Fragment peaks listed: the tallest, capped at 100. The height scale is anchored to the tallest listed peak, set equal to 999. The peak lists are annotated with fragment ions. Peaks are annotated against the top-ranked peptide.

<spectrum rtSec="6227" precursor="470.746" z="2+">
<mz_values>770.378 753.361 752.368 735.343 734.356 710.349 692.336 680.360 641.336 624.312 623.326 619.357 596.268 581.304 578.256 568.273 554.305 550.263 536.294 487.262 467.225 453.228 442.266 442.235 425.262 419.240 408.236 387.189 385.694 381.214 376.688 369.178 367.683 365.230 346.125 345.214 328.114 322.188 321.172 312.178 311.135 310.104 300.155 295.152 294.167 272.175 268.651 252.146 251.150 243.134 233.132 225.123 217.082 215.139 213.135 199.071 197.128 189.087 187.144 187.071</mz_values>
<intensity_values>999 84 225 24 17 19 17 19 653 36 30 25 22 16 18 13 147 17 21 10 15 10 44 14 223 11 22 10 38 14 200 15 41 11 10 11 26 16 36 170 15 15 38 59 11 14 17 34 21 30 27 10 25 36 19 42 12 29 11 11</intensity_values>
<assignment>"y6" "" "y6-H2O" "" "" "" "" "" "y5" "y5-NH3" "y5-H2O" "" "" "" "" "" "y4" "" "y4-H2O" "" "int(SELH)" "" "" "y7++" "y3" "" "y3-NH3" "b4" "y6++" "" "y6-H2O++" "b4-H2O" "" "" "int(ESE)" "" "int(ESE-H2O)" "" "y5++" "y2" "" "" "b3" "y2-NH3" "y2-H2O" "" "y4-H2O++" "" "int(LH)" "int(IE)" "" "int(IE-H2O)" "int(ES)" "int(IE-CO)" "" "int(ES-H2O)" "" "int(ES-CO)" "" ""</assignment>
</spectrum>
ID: GIESELHR (confidence 0.99)
Modified residues: none
Formula: C39H65N13O14
Calculated monoisotopic mass: 939.4774 Da
Matched intensity: 84%
Bonds covered: 6 of 7
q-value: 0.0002
From protein: Probable chaperone protein ClpB 1 (clpB1, Q8KG79)
Termini: one end was not made by the enzyme

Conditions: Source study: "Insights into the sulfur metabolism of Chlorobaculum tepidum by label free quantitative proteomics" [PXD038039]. Sample origin: Chlorobaculum tepidum TLS. The digestion used trypsin. Fragment ions were generated by HCD.